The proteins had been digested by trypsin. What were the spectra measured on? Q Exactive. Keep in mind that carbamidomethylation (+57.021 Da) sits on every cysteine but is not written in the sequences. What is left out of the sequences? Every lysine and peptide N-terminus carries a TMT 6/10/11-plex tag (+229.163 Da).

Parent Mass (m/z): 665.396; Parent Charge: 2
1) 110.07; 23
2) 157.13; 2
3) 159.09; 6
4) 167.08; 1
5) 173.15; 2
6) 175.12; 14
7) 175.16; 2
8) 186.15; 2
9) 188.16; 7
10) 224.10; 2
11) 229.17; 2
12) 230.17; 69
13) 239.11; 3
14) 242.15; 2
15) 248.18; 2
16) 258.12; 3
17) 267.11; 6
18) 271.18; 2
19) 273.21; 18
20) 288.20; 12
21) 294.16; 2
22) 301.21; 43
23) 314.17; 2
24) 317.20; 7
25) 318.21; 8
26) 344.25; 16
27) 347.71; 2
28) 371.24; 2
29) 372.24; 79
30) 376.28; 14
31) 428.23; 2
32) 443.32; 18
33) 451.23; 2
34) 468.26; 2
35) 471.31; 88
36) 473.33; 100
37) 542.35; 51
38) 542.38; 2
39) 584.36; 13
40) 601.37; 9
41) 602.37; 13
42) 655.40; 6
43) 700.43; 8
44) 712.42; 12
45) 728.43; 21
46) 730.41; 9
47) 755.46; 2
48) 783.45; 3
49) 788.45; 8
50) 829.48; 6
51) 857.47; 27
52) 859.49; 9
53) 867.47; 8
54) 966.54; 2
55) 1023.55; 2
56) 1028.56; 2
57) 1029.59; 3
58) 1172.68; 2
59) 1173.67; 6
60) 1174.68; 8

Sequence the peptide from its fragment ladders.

Precursor neutral mass is 1328.777 Da (m/z 665.396, charge state 2+).

The y-ion series, read from the C-terminus, with a start of 19.018 (water plus a proton):
y1 376.28: +357.26 = K(+229.16)
y2 473.33: +97.05 = P
y3 602.37: +129.04 = E
y4 788.45: +186.08 = W
y5 859.49: +71.04 = A
y7 1029.59: +170.10 = possibly A + V, or G + L/I
Mass difference, last y ion to MH+: 300.19 = A with the terminal +229.16

The b series goes from the N-terminus, and its starting value is a proton (1.007):
b1 301.21: +300.20 = A with the terminal +229.16
b2 372.24: +71.03 = A
b3 471.31: +99.07 = V
b4 542.35: +71.04 = A
b5 728.43: +186.08 = W
b6 857.47: +129.04 = E
Subtracting water and the last b ion from MH+: 454.30 = possibly K(+229.16) + P

The peptide AAVAWEPK is the match, with a theoretical mass of 1328.786 Da.

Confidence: near certain, 99%
Peaks accounted for:
159.09: imm(W)
230.17: tag ion
242.15: internal AVA
258.12: internal AW
273.21: a1
301.21: b1
344.25: a2
372.24: b2
376.28: y1
443.32: a3
471.31: b3
473.33: y2
542.35: b4
584.36: y3-H2O
602.37: y3
700.43: a5
728.43: b5
788.45: y4
829.48: a6
857.47: b6
859.49: y5
1029.59: y7
Likely interfering peptide: AAVPSGASTGVHEALELR, charge 3, m/z 665.36; its peaks: y1 175.12, y2 288.20, y5 601.37, b5 655.40, b6 712.42, y6 730.41, b7 783.45, y7 867.47, y8 966.54, b10 1028.56